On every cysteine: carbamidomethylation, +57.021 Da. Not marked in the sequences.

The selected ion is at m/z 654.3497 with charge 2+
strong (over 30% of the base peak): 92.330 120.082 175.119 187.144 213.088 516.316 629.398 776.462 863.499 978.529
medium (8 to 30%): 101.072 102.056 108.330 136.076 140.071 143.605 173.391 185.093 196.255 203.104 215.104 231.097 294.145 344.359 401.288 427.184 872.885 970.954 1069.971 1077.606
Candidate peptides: {"ETVDSFLDLLR": "very strong"}
Mods: none
Mass error: +6.1 ppm
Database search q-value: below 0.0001
Source protein: Neutral amino acid transporter A (Slc1a4, O35874)
Position in protein: 166-176
Matched peaks: 102.06 = a1, 120.08 = imm(F), 175.12 = y1, 203.10 = a2, 213.09 = b2-H2O, 215.10 = internal VD, 231.10 = b2, 401.29 = y3, 427.18 = b4-H2O, 516.32 = y4, 629.40 = y5, 776.46 = y6, 863.50 = y7, 978.53 = y8, 1077.61 = y9

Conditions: organism=Mus musculus. The sample: strain: EL4; tumor type: T cell lymphoma; extract: membrane-enriched fraction. The protease used was trypsin. Instrument: Q Exactive (fragmentation by HCD).